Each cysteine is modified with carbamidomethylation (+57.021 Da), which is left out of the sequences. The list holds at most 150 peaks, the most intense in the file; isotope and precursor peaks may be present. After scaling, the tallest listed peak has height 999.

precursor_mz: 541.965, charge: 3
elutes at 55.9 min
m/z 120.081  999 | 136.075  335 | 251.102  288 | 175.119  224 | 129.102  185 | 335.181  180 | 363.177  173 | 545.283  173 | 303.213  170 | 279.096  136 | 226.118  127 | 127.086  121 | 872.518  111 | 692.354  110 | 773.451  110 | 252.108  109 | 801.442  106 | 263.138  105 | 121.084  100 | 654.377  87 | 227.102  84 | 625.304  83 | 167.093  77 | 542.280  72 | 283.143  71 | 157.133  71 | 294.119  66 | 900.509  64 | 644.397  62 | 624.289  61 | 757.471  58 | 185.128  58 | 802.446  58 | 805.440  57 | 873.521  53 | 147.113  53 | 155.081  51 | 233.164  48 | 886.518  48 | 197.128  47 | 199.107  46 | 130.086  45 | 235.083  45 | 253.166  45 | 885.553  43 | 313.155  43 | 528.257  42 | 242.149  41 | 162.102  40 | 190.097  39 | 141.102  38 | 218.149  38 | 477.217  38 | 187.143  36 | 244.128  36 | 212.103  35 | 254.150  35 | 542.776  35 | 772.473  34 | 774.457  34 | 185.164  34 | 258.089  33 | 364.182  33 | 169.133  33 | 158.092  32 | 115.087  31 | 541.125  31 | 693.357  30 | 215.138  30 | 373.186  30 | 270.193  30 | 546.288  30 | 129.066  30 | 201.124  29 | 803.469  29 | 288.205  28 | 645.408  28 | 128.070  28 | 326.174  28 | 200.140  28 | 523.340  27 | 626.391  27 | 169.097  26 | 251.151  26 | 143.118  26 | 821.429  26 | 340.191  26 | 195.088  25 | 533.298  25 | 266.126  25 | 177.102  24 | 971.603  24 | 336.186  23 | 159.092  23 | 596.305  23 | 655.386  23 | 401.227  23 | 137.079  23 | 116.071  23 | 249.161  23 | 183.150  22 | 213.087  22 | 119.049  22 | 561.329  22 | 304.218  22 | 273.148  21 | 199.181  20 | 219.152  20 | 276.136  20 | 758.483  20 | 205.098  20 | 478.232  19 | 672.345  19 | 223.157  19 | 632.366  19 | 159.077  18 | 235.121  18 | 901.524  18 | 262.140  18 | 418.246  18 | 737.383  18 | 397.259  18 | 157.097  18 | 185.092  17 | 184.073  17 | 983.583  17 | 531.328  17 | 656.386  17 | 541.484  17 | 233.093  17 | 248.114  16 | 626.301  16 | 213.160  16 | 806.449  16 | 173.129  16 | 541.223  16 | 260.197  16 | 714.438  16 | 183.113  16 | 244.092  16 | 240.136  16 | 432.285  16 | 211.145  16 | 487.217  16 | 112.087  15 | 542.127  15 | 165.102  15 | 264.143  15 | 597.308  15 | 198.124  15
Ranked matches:
* LRPGVMFVVPAGHPF (0.99)
Modified residues: none
Molecular formula: C78H118N20O16S
Calculated mass: 1622.8755 Da
Matched intensity: 37%
Bond coverage: 8 of 14
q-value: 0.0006
Precursor neutral mass: 1622.873 Da
Fragment ions: 112.087 = imm(R-NH3); 120.081 = imm(F); 121.084 = imm(F) 13C; 127.086 = b2-NH3 2+; 175.119 = b3-H2O 2+; 226.118 = int PAG; 253.166 = b2-NH3; 254.150 = int PGV; 263.138 = y2; 264.143 = y2 13C; 266.126 = int AGH; 270.193 = b2; 313.155 = y6 2+; 363.177 = int PAGH; 364.182 = int PAGH 13C; 401.227 = b7 2+; 523.340 = b5; 528.257 = y5; 625.304 = y6; 654.377 = b6; 655.386 = b6 13C; 656.386 = b6 13C2; 773.451 = a7; 774.457 = a7 13C; 801.442 = b7; 802.446 = b7 13C; 872.518 = a8; 873.521 = a8 13C; 900.509 = b8

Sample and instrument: The protease used was trypsin. MS/MS fragmentation: HCD.